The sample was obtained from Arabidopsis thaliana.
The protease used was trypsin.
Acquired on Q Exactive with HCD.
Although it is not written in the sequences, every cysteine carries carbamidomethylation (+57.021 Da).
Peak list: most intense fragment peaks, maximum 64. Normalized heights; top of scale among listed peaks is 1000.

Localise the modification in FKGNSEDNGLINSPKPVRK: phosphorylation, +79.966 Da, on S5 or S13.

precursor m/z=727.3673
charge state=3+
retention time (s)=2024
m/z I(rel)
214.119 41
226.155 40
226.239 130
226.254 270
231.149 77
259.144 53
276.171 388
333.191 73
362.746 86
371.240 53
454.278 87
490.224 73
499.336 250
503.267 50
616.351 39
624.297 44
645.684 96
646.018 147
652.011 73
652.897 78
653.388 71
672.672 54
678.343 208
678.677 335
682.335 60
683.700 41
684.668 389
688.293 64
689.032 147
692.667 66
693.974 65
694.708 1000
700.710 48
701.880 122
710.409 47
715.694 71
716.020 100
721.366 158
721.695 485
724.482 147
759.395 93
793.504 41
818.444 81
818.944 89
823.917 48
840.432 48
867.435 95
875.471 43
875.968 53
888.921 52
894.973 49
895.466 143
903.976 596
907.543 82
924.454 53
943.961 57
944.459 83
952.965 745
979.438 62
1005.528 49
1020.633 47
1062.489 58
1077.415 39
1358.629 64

Site assignment: S13 (FKGNSEDNGLINS[Phospho]PKPVRK). Ion evidence (y12^2 at 701.880, y13^2 at 759.395 and b10 at 1062.489) fits S13, not S5.

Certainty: confident
Peak annotations:
694.708	parent-H3PO4^3
952.965	y17^2
903.976	y17-H3PO4^2
721.695	parent-NH3^3
276.171	b2
678.677	y18^3 isotope
499.336	y4
678.343	y18^3
721.366	parent-H2O^3
724.482	y6
701.880	y12^2
867.435	y15^2
759.395	y13^2
818.944	y15-H3PO4^2 isotope
454.278	y8-H3PO4^2
362.746	y6^2
944.459	y17-NH3^2
907.543	y8-H3PO4
818.444	y15-H3PO4^2
652.897	y12-H3PO4^2
333.191	b3
1358.629	b13-H3PO4
1062.489	b10
943.961	y17-H2O^2
924.454	y16^2
875.968	y16-H3PO4^2 isotope
259.144	b2-NH3
503.267	y8^2
1005.528	y8
823.917	y14^2
1020.633	y9-H3PO4
710.409	y13-H3PO4^2
875.471	y16-H3PO4^2
793.504	y7-H3PO4
226.155	internal PK
616.351	y10^2